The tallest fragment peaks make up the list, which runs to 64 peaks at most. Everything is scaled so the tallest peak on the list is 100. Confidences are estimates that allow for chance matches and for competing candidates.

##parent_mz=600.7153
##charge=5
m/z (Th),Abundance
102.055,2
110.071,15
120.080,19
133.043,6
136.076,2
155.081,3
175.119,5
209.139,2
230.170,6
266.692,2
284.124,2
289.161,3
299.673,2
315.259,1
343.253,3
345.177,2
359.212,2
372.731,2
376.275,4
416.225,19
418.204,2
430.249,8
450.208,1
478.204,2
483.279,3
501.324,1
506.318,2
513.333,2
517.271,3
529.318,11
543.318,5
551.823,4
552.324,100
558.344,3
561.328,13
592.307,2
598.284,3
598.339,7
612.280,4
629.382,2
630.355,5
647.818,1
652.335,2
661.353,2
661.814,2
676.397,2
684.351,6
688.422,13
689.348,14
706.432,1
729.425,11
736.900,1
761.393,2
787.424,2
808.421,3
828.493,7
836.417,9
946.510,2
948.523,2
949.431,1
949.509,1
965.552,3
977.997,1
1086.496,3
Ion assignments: {"175.119": "y1 +R", "289.161": "y3 +GG", "418.204": "y4 +E", "517.271": "y5 +V", "630.355": "y6 +L", "729.425": "y7 +V", "828.493": "y8 +V", "965.552": "y9 +H", "483.279": "y9++", "736.900": "y13++", "787.424": "y14++ +T", "684.351": "y19+++", "359.212": "b1 +(tmt)-E", "430.249": "b2 +A", "529.318": "b3 +V", "689.348": "b4 +C(cam)", "836.417": "b5 +F", "949.509": "b6 +I", "948.523": "y9-NH3", "501.324": "a3", "661.353": "a4", "808.421": "a5", "284.124": "internal PGE", "478.204": "internal PGEGH", "102.055": "imm(E)", "110.071": "imm(H)", "120.080": "imm(F)", "133.043": "imm(C(cam))", "230.170": "intact tag"}
Hits:
1) (tmt)-EAVC(cam)FIPGEGHTLQEHHVVLVEGGR (firm, 99%)
PTMs: a TMT 6/10/11-plex tag on the N-terminus and carbamidomethylation on C4 | Molecular formula: C129[13C]4H208N37[15N]O39S | Error: +3.8 ppm | Explained intensity: 41% | Bond coverage: 16 of 24 | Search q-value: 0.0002 | Protein match: Small ribosomal subunit protein uS12m (Mrps12, A0ABK0M531) | Species: Rattus norvegicus

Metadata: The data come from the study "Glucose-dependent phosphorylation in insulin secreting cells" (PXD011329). Material from Rattus norvegicus was analysed. The sample: strain: INS-1E; material: cell lysate; medium: Krebs-Ringer bicarbonate HEPES buffer; extract: TiO2 phosphopeptide-enriched; multiplexed conditions: high glucose 16.7 mM and low glucose 2.5 mM at 5, 30 and 60 min. Digestion of the proteins employed trypsin. Instrument for these spectra: LTQ Orbitrap Elite.